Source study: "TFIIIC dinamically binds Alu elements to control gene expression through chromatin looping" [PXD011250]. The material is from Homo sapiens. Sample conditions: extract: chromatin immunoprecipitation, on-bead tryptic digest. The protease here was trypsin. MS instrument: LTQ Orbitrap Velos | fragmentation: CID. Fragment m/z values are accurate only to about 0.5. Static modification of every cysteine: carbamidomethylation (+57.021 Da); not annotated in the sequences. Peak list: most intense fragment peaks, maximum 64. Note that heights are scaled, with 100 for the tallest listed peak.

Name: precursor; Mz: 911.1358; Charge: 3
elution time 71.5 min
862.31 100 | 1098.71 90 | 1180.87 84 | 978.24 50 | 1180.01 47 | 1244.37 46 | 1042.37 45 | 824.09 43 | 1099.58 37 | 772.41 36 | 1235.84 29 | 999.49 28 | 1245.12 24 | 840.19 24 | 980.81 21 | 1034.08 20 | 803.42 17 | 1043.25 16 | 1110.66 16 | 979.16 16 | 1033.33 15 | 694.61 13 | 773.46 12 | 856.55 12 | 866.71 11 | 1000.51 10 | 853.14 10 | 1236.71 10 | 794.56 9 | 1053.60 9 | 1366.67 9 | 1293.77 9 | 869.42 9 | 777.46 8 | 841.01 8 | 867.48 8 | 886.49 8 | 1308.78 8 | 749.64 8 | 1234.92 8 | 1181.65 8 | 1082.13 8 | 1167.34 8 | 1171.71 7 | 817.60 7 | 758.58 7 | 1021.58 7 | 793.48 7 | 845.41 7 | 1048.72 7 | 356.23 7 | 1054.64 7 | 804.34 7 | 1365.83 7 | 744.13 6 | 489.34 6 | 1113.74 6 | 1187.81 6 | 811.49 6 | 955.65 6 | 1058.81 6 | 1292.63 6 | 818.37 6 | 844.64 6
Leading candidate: unknown
Measured neutral mass: 2730.386 Da